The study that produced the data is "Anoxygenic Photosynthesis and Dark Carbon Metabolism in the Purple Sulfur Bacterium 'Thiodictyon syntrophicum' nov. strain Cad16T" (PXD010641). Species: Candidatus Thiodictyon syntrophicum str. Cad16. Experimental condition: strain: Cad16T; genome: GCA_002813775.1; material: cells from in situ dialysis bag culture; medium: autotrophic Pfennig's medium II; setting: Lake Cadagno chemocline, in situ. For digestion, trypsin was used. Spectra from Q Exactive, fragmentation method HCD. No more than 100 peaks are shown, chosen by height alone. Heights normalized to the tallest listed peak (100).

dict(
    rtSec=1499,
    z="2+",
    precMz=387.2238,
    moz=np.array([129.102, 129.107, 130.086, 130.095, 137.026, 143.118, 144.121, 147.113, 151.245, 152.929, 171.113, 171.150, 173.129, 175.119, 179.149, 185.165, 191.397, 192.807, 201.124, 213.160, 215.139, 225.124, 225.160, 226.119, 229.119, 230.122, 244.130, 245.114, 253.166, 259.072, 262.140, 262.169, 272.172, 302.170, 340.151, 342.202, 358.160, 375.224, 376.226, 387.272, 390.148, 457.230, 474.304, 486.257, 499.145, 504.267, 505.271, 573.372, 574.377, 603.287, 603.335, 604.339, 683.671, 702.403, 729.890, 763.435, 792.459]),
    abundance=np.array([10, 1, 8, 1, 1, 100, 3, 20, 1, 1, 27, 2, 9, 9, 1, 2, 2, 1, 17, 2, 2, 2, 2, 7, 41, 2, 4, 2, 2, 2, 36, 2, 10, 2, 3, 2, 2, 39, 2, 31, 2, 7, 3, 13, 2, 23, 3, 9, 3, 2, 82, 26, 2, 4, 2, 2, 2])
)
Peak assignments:
| m/z | ion |
|---|---|
| 147.113 | y1 |
| 262.140 | y2 |
| 375.224 | y3 |
| 504.267 | y4 |
| 603.335 | y5 |
| 302.170 | y5²⁺ |
| 702.403 | y6 |
| 171.113 | b2 |
| 129.102 | y1-H2O |
| 130.086 | y1-NH3 |
| 244.130 | y2-H2O |
| 245.114 | y2-NH3 |
| 486.257 | y4-H2O |
| 143.118 | a2 |
| 201.124 | int(VE-CO) |
| 229.119 | int(VE) |
| 340.151 | int(ELD-H2O) |
| 342.202 | int(VEL) |
| 358.160 | int(ELD) |
| 457.230 | int(VELD) |
| 144.121 | a2 iso1 |
| 230.122 | int(VE) iso1 |
| 376.226 | y3 iso1 |
| 505.271 | y4 iso1 |
| 604.339 | y5 iso1 |
Putative peptide: AVVELDK, high
Modifications: none
Elemental formula: C34H60N8O12
Precursor mass error: -0.0 ppm
Bonds covered: 6 of 6
Species: Candidatus Thiodictyon
Precursor neutral mass: 772.433 Da
Order not shown by the fragments: none